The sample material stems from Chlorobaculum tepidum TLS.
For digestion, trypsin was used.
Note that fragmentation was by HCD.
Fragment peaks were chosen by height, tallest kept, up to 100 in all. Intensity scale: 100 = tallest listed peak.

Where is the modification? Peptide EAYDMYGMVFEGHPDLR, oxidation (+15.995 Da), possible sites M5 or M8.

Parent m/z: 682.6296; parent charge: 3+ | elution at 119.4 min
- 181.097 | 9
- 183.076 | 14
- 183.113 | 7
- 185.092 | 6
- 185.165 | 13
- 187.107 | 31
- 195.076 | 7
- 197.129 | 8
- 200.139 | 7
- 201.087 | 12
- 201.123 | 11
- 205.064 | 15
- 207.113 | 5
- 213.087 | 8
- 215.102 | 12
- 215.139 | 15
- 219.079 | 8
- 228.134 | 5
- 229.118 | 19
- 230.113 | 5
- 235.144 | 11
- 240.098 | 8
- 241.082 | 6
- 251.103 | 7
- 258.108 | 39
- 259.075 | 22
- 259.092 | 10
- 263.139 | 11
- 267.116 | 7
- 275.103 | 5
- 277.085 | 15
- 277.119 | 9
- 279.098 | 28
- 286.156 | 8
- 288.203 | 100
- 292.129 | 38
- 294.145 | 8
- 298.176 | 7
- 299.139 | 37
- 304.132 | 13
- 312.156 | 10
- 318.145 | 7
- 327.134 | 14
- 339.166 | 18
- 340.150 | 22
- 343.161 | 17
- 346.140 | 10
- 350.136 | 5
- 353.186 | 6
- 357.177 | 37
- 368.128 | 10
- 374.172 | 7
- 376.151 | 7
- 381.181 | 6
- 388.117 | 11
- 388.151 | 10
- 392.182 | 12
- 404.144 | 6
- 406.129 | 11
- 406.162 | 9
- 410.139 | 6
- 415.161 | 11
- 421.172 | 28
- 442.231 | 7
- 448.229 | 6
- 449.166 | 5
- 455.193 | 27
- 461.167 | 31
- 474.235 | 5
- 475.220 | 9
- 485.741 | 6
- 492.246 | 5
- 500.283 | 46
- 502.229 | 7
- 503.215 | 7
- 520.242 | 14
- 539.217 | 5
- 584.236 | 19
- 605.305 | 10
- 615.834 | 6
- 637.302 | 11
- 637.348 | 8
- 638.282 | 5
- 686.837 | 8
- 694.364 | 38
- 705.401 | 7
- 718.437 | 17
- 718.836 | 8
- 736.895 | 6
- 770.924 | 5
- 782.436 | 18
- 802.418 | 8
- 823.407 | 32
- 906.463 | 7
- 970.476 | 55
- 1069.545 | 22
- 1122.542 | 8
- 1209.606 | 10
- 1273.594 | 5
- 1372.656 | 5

Putting the modification on M8 matches y11^2 at 637.302, y12^2 at 718.836 and y11 at 1273.594; putting it on M5 does not. Site: M8. Peptide: EAYDMYGM(ox)VFEGHPDLR.

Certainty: very high, 99%
Explained peaks:
m/z 183.08: b2-H2O
m/z 201.09: b2
m/z 288.20: y2
m/z 304.13: internal GM(ox)V
m/z 346.14: b3-H2O
m/z 350.14: internal AYD
m/z 368.13: internal YGM(ox)
m/z 410.14: internal YDM
m/z 461.17: b4-H2O
m/z 485.74: y8^2
m/z 500.28: y4
m/z 605.31: y11-CH4SO^2
m/z 637.30: y11^2
m/z 637.35: y5
m/z 686.84: y12-CH4SO^2
m/z 694.36: y6
m/z 718.84: y12^2
m/z 823.41: y7
m/z 970.48: y8
m/z 1069.55: y9
m/z 1209.61: y11-CH4SO
m/z 1273.59: y11